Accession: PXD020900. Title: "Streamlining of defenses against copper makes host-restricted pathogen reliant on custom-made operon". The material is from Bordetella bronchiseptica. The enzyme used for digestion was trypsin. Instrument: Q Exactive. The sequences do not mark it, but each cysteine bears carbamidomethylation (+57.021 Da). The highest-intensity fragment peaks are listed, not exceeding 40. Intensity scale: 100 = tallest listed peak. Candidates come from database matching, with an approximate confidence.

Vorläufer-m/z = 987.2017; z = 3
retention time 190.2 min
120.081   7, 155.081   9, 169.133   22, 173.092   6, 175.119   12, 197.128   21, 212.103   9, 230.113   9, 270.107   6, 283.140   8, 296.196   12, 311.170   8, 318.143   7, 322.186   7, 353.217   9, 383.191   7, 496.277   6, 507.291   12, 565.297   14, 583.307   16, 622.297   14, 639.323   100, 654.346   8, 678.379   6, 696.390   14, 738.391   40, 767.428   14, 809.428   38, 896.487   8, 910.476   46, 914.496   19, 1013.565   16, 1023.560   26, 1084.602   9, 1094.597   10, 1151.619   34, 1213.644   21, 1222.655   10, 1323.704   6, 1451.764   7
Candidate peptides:
* LGPDTVIAFVAEPVVGATAGALTAVPGYFR (0.99)
PTMs: none
Chemical formula: C138H215N33O39
Calculated monoisotopic mass: 2958.5855 Da
Source protein: Aminotransferase, class III (L490_3054, A0ABR4RB71)
Taxon: Bordetella bronchiseptica
Observed mass: 2958.583 Da
Peak labels: F immonium (120.081); internal GP (155.081); internal PV-CO (169.133); internal AT (173.092); y1 (175.119); internal PV (197.128); internal GAT-H2O (212.103); internal GAT (230.113); internal GPD (270.107); internal PVV (296.196); internal PGY (318.143); y2 (322.186); internal PVVG (353.217); b4 (383.191); b6-H2O (565.297); b6 (583.307); y5-NH3 (622.297); y5 (639.323); b7-H2O (678.379); b7 (696.390); y6 (738.391); b8 (767.428); y7 (809.428); b9-H2O (896.487); y8 (910.476); b9 (914.496); b10 (1013.565); y9 (1023.560); b11 (1084.602); y10 (1094.597); y11 (1151.619); b12 (1213.644); y12 (1222.655); y13 (1323.704); y15 (1451.764)